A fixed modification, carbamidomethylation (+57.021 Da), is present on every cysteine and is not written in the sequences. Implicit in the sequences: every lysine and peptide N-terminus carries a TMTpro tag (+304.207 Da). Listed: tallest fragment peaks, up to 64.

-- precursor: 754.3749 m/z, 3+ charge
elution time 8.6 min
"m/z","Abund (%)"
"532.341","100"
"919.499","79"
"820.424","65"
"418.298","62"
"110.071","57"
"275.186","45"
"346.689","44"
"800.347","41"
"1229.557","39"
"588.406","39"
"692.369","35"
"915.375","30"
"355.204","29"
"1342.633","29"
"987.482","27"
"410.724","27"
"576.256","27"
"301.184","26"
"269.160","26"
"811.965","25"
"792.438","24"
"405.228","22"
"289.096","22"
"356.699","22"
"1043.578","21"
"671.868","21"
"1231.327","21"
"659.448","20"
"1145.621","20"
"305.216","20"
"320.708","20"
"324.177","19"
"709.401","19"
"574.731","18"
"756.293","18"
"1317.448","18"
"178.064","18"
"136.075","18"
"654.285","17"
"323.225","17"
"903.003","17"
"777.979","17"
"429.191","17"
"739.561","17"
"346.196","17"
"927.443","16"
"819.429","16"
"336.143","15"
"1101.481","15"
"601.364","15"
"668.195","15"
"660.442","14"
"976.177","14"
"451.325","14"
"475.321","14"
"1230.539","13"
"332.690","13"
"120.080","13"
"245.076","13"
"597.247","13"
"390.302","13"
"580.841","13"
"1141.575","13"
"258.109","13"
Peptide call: LNCQVIGASVDSHFCHL, probability 99%
Modifications: only the fixed ones | Elemental formula: C91[13C]7H154N26[15N]2O29S2 | Monoisotopic mass: 2260.1053 Da | Precursor mass error: -1.1 ppm | Intensity explained: 42% | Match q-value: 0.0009 | Species: Homo sapiens | Order not shown by the fragments: I6-A8, S9-V10, S12-H13, H16-L17
Ion assignments: 110.071: imm. H; 120.080: imm. F; 269.160: y2+; 289.096: int(CQ); 305.216: intact tag; 390.302: a1+; 418.298: b1+; 429.191: y3+; 532.341: b2+; 576.256: y4+; 692.369: b3+; 792.438: a4+; 800.347: y6+; 820.424: b4+; 915.375: y7+; 919.499: b5+; 1101.481: y9+; 1342.633: y12+

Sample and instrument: Source species: Homo sapiens. The sample: run type: fraction series; material: spinal cord tissue; extract: high-pH reversed-phase peptide fraction; fraction: 86. Digestion: trypsin. Note that the data were acquired on Orbitrap Astral with HCD fragmentation.